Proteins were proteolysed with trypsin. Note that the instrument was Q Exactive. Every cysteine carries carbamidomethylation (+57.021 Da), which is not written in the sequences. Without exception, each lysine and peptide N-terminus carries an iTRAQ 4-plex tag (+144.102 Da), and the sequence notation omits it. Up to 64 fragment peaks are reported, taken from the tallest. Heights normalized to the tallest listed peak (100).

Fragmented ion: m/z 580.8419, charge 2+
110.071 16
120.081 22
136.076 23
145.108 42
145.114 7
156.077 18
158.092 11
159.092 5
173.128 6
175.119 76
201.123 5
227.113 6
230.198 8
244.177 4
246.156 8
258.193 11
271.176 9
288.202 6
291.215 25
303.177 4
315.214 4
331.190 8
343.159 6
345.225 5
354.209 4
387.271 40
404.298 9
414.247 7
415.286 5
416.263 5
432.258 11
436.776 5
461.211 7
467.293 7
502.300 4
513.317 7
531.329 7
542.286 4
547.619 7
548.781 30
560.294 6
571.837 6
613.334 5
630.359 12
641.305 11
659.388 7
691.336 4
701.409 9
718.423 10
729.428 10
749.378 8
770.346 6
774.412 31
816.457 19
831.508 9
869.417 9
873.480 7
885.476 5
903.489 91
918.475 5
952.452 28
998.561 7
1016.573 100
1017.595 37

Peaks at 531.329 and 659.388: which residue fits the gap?
The separation is 128.059, consistent with glutamine (Q) at residue mass 128.059.

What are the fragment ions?
175.119 (y1), 288.202 (y2), 387.271 (y3), 502.300 (y4), 630.359 (y5), 729.428 (y6), 816.457 (y7), 903.489 (y8), 258.193 (b1), 345.225 (b2), 432.258 (b3), 531.329 (b4), 659.388 (b5), 774.412 (b6), 873.480 (b7), 158.092 (y1-NH3), 271.176 (y2-NH3), 613.334 (y5-NH3), 885.476 (y8-H2O), 414.247 (b3-H2O), 513.317 (b4-H2O), 230.198 (a1), 571.837 (precursor-H2O^2), 343.159 (VQD internal), 145.108 (intact tag)

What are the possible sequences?
LSSVQDVLR [0.99]

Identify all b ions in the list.
b1, b2, b3, b4, b5, b6 and b7.